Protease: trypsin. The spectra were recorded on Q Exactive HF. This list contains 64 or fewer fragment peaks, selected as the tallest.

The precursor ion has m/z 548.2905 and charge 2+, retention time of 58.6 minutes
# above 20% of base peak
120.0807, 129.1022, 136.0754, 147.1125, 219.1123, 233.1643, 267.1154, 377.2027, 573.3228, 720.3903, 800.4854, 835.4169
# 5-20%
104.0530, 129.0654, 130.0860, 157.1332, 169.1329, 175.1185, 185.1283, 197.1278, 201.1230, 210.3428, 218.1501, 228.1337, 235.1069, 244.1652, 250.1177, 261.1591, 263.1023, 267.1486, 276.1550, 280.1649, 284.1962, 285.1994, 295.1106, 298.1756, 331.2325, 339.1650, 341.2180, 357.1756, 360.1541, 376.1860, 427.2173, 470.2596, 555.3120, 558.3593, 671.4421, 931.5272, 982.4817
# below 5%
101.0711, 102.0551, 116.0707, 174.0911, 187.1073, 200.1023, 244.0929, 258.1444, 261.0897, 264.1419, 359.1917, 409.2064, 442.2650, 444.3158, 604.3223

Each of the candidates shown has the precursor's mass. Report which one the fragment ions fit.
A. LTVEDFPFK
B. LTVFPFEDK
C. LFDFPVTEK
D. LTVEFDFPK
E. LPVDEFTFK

LFDFPVTEK, labeled C.

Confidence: 0.99
Matched peaks:
immonium E: 102.0551
immonium F: 120.0807
y1-H2O: 129.1022
y1-NH3: 130.0860
y1: 147.1125
int. PV-CO: 169.1329
int. PV: 197.1278
int. VT: 201.1230
a2: 233.1643
int. FD-CO: 235.1069
y2-H2O: 258.1444
b2: 261.1591
int. FD: 263.1023
y2: 276.1550
int. PVT-H2O: 280.1649
int. PVT: 298.1756
y3-H2O: 359.1917
int. DFP: 360.1541
b3: 376.1860
y3: 377.2027
y7-H2O++: 409.2064
int. PVTE: 427.2173
y5-H2O: 555.3120
y5: 573.3228
y6: 720.3903
y7: 835.4169
y8: 982.4817